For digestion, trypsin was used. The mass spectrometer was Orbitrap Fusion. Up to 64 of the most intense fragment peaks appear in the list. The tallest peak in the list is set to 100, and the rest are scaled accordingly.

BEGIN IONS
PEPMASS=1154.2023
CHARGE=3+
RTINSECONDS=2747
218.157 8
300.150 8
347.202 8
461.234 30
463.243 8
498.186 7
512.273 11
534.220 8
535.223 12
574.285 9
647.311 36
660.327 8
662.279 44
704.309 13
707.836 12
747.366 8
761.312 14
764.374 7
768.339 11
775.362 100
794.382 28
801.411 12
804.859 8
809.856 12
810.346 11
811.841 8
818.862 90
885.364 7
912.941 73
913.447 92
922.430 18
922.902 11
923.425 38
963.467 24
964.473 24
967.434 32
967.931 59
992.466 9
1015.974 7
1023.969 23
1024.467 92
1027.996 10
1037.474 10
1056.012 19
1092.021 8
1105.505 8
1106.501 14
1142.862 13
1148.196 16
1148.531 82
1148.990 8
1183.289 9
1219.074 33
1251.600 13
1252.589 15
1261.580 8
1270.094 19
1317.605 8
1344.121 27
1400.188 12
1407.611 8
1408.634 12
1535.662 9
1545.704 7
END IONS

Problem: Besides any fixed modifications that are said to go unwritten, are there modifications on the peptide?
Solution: The answer is no.

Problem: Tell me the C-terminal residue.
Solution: Lysine, symbol K.

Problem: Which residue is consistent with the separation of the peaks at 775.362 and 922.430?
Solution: Peak-to-peak difference 147.068; matches phenylalanine (F), residue mass 147.068.

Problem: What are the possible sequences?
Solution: FDAAEQIFNENAGQTPEALYNLTEFWNEAK (confident, 99%)

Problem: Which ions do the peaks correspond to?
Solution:
461.234 → y4
534.220 → b5
574.285 → int. PEALY
647.311 → y5
662.279 → b6
707.836 → y11++
747.366 → a7
764.374 → y12++
775.362 → b7
794.382 → y6
912.941 → y15++
913.447 → y15++ 13C
922.430 → b8
923.425 → y7
963.467 → y16++
1024.467 → y8
1056.012 → y18++
1148.196 → precursor-H2O+++
1148.531 → y20++
1251.600 → y10
1261.580 → y22-NH3++
1270.094 → y22++
1407.611 → b13
1535.662 → b14

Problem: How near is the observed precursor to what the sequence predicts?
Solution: The calculated m/z comes out at 1154.2038, for an error of -1.3 ppm.

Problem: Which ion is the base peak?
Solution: The signal at m/z 775.362 is annotated b7: the first 7 residues (FDAAEQI), charge 1+.

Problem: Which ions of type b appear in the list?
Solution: b5, b6, b7, b8, b13 and b14.

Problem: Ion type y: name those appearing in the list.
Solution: y4, y5, y6, y7, y8, y10, y11, y12, y15, y16, y18, y20 and y22.